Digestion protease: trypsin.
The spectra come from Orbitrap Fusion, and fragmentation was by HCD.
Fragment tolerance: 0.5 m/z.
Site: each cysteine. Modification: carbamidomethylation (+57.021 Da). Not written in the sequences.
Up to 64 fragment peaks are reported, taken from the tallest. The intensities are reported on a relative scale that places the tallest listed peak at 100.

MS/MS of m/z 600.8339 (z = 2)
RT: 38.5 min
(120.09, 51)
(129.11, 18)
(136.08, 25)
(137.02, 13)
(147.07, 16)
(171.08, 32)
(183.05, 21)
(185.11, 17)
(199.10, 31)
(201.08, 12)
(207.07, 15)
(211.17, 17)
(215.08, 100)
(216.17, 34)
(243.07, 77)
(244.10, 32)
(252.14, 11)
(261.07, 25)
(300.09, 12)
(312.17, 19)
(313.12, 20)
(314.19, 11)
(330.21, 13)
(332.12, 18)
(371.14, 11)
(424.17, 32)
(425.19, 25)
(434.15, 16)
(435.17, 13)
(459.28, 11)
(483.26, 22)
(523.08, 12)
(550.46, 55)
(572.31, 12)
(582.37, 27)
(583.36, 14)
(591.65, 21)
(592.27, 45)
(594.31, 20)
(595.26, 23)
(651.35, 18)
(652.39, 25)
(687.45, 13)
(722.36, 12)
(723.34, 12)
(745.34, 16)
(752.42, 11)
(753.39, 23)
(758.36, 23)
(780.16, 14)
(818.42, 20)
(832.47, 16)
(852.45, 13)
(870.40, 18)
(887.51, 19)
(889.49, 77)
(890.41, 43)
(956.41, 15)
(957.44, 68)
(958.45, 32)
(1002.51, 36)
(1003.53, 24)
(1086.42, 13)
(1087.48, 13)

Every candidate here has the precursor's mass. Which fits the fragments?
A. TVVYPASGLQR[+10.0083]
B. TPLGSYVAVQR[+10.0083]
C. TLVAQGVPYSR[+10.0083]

TPLGSYVAVQR[+10.0083], candidate B.

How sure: near certain, 99%
Fragment assignments: 185.11 y1, 313.12 y2, 483.26 y4, 582.37 y5, 745.34 y6, 832.47 y7, 889.49 y8, 1002.51 y9, 550.46 y10++, 199.10 b2, 312.17 b3, 870.40 b9-H2O, 171.08 a2, 136.08 imm(Y), 583.36 y5 isotope, 890.41 y8 isotope, 1003.53 y9 isotope